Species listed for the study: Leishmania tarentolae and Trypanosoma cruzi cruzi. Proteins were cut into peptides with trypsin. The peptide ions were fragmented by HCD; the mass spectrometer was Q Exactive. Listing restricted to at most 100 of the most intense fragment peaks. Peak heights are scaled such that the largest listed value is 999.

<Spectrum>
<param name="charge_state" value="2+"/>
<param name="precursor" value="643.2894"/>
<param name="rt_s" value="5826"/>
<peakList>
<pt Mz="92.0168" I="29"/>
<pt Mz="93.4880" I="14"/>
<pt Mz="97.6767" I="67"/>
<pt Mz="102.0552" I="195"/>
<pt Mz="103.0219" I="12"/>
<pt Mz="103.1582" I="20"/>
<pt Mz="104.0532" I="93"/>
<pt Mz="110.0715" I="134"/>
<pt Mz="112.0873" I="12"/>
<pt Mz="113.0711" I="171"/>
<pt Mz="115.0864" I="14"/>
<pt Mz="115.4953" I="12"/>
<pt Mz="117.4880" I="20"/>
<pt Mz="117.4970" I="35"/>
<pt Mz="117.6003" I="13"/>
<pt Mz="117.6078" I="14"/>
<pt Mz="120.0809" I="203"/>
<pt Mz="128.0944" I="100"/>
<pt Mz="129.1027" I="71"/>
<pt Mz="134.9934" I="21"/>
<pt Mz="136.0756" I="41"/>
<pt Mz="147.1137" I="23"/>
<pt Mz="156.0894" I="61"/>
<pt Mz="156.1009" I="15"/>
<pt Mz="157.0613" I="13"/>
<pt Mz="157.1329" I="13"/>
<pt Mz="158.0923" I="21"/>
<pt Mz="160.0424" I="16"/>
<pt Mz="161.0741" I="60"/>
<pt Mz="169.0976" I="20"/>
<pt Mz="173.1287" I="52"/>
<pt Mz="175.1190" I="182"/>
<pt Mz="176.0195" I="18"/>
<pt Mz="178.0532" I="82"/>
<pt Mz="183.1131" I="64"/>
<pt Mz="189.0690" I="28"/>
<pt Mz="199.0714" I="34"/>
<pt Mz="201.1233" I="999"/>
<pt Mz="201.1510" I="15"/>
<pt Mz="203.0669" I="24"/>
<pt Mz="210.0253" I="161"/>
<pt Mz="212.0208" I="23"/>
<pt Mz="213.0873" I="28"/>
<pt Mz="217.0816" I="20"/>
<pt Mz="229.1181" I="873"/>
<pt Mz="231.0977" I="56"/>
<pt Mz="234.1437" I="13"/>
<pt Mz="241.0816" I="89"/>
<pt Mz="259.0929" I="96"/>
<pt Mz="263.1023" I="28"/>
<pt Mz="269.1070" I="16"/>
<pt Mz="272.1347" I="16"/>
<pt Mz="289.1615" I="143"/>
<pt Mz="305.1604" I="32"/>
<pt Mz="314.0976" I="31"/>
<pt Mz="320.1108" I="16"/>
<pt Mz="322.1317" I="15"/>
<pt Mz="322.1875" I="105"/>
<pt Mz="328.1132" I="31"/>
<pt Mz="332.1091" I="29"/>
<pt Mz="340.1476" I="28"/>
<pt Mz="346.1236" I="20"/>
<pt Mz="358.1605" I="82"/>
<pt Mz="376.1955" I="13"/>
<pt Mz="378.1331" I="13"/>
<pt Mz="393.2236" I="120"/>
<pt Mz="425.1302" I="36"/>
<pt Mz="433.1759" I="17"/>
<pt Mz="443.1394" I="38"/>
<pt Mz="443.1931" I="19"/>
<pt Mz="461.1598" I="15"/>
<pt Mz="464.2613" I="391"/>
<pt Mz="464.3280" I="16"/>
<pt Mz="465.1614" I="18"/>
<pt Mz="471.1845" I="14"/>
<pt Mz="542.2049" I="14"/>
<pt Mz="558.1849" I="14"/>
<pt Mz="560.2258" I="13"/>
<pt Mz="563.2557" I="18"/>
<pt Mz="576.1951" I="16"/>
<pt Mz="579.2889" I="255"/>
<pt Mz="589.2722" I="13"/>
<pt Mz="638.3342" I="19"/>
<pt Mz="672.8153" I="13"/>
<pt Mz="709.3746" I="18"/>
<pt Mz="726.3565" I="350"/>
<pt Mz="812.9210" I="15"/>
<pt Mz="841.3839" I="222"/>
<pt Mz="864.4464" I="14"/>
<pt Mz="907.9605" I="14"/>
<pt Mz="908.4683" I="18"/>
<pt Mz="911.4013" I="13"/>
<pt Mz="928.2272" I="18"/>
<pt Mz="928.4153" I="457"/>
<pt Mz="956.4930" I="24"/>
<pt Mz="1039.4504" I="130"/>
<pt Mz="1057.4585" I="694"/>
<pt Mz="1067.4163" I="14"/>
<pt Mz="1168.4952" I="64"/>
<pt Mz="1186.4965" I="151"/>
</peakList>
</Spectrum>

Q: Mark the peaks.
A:
* 175.1190 = y1+
* 322.1875 = y2+
* 393.2236 = y3+
* 464.2613 = y4+
* 579.2889 = y5+
* 726.3565 = y6+
* 841.3839 = y7+
* 928.4153 = y8+
* 1057.4585 = y9+
* 1186.4965 = y10+
* 229.1181 = b2+
* 358.1605 = b3+
* 158.0923 = y1-NH3+
* 305.1604 = y2-NH3+
* 376.1955 = y3-NH3+
* 1039.4504 = y9-H2O+
* 1168.4952 = y10-H2O+
* 340.1476 = b3-H2O+
* 542.2049 = b5-H2O+
* 201.1233 = a2+
* 199.0714 = ES-H2O internal
* 203.0669 = SD internal
* 217.0816 = ES internal
* 231.0977 = EE-CO internal
* 241.0816 = EE-H2O internal
* 259.0929 = EE internal
* 263.1023 = DF internal
* 314.0976 = ESD-H2O internal
* 328.1132 = EES-H2O internal
* 332.1091 = ESD internal
* 346.1236 = EES internal
* 465.1614 = SDFD internal
* 102.0552 = imm. E
* 112.0873 = imm. R-NH3
* 120.0809 = imm. F

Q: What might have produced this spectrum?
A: VEESDFDAAFR, 0.99

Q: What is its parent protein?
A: Uncharacterized protein (LtaPh_3538400, A0A640KV72, Leishmania tarentolae), residues 153 to 163.